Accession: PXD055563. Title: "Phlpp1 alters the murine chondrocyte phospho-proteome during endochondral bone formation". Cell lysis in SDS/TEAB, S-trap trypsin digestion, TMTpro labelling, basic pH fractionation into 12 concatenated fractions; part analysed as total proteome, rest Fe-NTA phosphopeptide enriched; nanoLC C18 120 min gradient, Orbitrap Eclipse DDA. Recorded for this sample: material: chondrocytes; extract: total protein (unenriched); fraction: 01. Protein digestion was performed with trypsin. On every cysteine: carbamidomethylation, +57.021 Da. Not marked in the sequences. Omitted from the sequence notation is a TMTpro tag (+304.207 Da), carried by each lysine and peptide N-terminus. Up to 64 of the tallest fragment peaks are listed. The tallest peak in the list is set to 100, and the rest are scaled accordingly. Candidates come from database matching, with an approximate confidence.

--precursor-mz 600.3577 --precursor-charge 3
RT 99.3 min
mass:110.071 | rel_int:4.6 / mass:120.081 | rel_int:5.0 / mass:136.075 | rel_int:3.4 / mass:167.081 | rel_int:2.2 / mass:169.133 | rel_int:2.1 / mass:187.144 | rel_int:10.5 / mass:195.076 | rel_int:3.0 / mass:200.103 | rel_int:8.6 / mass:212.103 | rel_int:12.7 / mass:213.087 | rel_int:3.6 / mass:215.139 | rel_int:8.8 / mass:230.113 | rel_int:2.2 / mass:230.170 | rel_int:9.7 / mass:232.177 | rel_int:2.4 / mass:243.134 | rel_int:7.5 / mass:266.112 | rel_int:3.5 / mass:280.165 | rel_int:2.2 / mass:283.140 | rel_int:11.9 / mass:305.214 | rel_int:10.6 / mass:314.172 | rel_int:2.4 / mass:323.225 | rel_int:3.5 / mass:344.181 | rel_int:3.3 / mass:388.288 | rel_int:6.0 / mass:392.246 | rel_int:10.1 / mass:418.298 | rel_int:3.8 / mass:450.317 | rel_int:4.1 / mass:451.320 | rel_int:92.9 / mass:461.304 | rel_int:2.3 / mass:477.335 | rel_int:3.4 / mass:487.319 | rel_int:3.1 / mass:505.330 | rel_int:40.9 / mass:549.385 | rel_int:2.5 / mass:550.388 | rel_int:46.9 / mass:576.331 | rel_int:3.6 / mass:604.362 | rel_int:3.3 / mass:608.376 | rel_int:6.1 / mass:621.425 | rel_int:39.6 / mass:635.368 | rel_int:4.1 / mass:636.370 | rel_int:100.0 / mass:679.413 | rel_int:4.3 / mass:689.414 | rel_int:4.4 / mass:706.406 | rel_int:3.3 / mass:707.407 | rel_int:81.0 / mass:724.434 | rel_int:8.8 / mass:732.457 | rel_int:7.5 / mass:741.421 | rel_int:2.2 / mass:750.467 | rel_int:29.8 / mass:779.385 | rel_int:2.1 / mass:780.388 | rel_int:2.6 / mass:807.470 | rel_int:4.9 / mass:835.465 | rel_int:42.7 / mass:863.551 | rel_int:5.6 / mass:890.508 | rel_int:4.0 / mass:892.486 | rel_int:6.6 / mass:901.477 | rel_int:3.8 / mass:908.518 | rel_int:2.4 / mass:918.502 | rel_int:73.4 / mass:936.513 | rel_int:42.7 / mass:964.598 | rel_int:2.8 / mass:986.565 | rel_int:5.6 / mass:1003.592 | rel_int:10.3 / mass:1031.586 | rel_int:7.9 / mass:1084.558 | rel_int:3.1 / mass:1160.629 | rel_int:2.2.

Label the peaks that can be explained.
451.320 (y1) | 550.388 (y2) | 621.425 (y3) | 750.467 (y4) | 863.551 (y5) | 964.598 (y6) | 392.246 (b1) | 505.330 (b2) | 636.370 (b3) | 707.407 (b4) | 835.465 (b5) | 936.513 (b6) | 732.457 (y4-H2O) | 487.319 (b2-H2O) | 918.502 (b6-H2O) | 1031.586 (b7-H2O) | 1160.629 (b8-H2O) | 477.335 (a2) | 608.376 (a3) | 679.413 (a4) | 807.470 (a5) | 908.518 (a6) | 187.144 (int TL-CO) | 200.103 (int AQ) | 212.103 (int QT-H2O) | 215.139 (int TL) | 230.113 (int QT) | 243.134 (int LE) | 314.172 (int LEA) | 344.181 (int TLE) | 305.214 (whole tag)

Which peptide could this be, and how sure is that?
  SLMAQTLEAVK	confident

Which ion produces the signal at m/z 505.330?
The ion observed at m/z 505.330 is b2. It represents the first 2 residues (SL), charge 1+.

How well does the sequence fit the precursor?
The computed m/z is 600.3579; the error is therefore -0.4 ppm.

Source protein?
Small ribosomal subunit protein uS7m (Mrps7, Q80X85), residues 109 to 119.